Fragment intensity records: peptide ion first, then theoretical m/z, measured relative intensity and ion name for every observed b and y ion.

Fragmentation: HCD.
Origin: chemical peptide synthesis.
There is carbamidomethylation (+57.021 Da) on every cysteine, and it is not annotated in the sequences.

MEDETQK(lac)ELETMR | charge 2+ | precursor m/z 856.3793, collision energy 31
175.119	95	y1
261.090	68	b2
306.159	32	y2
376.117	60	b3
407.207	68	y3
489.750	2	y7 2+
505.160	14	b4
536.250	64	y4
553.779	2	y8 2+
588.758	2	b9 2+
604.303	5	y9 2+
606.208	9	b5
649.334	73	y5
726.338	2	y11 2+
734.266	10	b6
778.376	100	y6
934.382	8	b7
978.492	100	y7
1063.425	4	b8
1106.551	72	y8
1176.509	1	b9
1207.599	65	y9
1336.641	30	y10
1451.668	38	y11
1580.711	5	y12

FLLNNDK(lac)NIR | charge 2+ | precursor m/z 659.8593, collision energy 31
175.119	69	y1
261.160	100	b2
288.203	20	y2
374.244	6	b3
402.246	14	y3
416.220	9	y6 2+
459.240	3	b7 2+
473.241	4	y7 2+
488.287	1	b4
529.783	14	y8 2+
586.325	11	y9 2+
602.362	37	y4
717.389	24	y5
831.432	54	y6
945.475	90	y7
1058.559	78	y8
1144.600	1	b9
1171.643	6	y9

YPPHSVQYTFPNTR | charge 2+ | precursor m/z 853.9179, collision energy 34
175.119	55	y1
261.123	23	b2
487.262	12	y4
495.235	7	b4
634.331	6	y5
675.333	22	y11 2+
723.860	24	y12 2+
735.378	11	y6
772.386	64	y13 2+
809.394	7	b7
898.442	23	y7
1026.500	28	y8
1125.569	19	y9
1212.601	54	y10
1349.660	26	y11
1446.712	100	y12

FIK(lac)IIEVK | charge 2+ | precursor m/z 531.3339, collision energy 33
147.113	27	y1
246.181	32	y2
261.160	12	b2
375.224	15	y3
401.258	4	y6 2+
457.800	8	y7 2+
461.276	27	b3
488.308	27	y4
574.360	7	b4
601.392	35	y5
801.508	100	y6
914.592	11	y7

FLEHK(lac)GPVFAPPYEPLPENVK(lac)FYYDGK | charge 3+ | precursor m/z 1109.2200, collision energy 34
147.113	42	y1
204.134	45	y2
319.161	18	y3
482.225	14	y4
645.288	20	y5
716.343	23	y11 2+
727.377	21	b5
772.885	14	y12 2+
784.399	29	b6
792.356	17	y6
980.520	20	b8
992.472	33	y7
1091.541	16	y8
1127.588	24	b9
1198.625	100	b10
1205.584	20	y9
1431.679	34	y11

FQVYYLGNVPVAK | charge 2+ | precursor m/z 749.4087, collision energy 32
147.113	28	y1
218.150	13	y2
276.134	100	b2
317.218	4	y3
375.203	14	b3
414.271	35	y4
513.340	11	y5
627.382	8	y6
684.404	10	y7
797.488	7	y8
960.551	22	y9
1123.615	14	y10
1181.599	3	b10
1222.683	9	y11

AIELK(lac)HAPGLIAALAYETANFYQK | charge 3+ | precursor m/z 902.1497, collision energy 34
147.113	55	y1
185.128	44	b2
275.171	32	y2
438.235	39	y3
551.816	59	b10 2+
585.303	27	y4
608.358	56	b11 2+
643.877	57	b12 2+
679.396	79	b13 2+
699.346	25	y5
770.383	27	y6
835.467	62	b7
871.431	97	y7
989.541	21	b9
1000.473	47	y8
1102.625	100	b10
1163.537	90	y9
1234.574	43	y10
1286.747	17	b12
1357.784	34	b13

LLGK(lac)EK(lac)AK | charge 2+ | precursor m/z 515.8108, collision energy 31
147.113	20	y1
218.150	6	y2
227.175	24	b2
284.197	2	b3
374.216	5	y5 2+
402.727	5	y6 2+
418.266	10	y3
459.269	14	y7 2+
484.313	2	b4
547.309	14	y4
613.356	5	b5
747.425	6	y5
804.446	100	y6
884.509	1	b7
917.530	18	y7

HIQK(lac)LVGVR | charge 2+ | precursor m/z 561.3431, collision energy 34
175.119	25	y1
251.150	40	b2
274.187	1	y2
290.166	1	b4 2+
331.209	7	y3
379.209	3	b3
430.277	7	y4
543.361	10	y5
579.325	4	b4
692.409	4	b5
743.477	17	y6
791.477	3	b6
848.499	2	b7
871.536	100	y7
984.620	46	y8

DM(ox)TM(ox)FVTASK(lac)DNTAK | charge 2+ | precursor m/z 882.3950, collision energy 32
147.113	16	y1
218.150	11	y2
263.070	36	b2
319.198	6	y3
364.117	25	b3
433.241	18	y4
511.153	20	b4
548.267	26	y5
658.221	8	b5
748.384	12	y6
751.364	3	y13 2+
757.290	1	b6
835.416	25	y7
858.337	4	b7
906.453	36	y8
1007.500	100	y9
1106.569	29	y10
1253.637	32	y11
1400.673	4	y12
1501.720	3	y13

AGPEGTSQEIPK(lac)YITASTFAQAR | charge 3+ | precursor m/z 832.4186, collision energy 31
129.066	4	b2
175.119	65	y1
226.119	5	b3
246.156	10	y2
374.215	11	y3
412.183	1	b5
445.252	36	y4
513.230	13	b6
600.262	4	b7
634.312	8	b12 2+
693.368	23	y6
715.844	1	b13 2+
763.404	33	y13 2+
772.386	3	b14 2+
780.400	65	y7
819.946	6	y14 2+
851.437	51	y8
857.364	35	b9
884.467	30	y15 2+
948.497	1	y16 2+
952.468	100	b18 2+
952.485	100	y9
970.448	96	b10
1061.521	13	b20 2+
1065.569	46	y10
1067.500	2	b11
1135.569	3	y20 2+
1228.632	35	y11
1267.616	7	b12
1430.680	2	b13
1525.801	2	y13

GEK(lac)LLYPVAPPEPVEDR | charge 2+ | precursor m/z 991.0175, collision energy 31
175.119	32	y1
187.071	2	b2
290.146	3	y2
387.187	57	b3
419.188	5	y3
469.733	3	y8 2+
500.271	30	b4
522.292	2	b9 2+
603.312	5	y11 2+
613.356	16	b5
615.310	12	y5
684.843	1	y12 2+
744.352	4	y6
776.419	14	b6
841.405	1	y7
938.458	53	y8
1009.495	7	y9
1043.577	1	b9
1205.616	100	y11
1368.679	20	y12
1481.763	7	y13

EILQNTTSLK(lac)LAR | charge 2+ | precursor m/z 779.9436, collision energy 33
175.119	43	y1
243.134	43	b2
246.156	67	y2
356.218	6	b3
359.240	19	y3
559.356	22	y4
672.440	15	y5
759.472	29	y6
860.520	42	y7
961.568	46	y8
1075.611	100	y9
1203.669	55	y10
1316.753	27	y11

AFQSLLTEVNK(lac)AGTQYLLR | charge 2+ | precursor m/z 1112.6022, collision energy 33
175.119	45	y1
219.113	23	b2
288.203	16	y2
347.171	18	b3
401.287	15	y3
434.203	21	b4
547.287	13	b5
564.350	15	y4
660.372	7	b6
692.409	12	y5
793.457	10	y6
850.478	51	y7
921.515	58	y8
1121.631	35	y9
1235.674	80	y10
1334.743	60	y11
1463.785	55	y12
1564.833	100	y13
1677.917	55	y14
1791.001	11	y15
1878.033	14	y16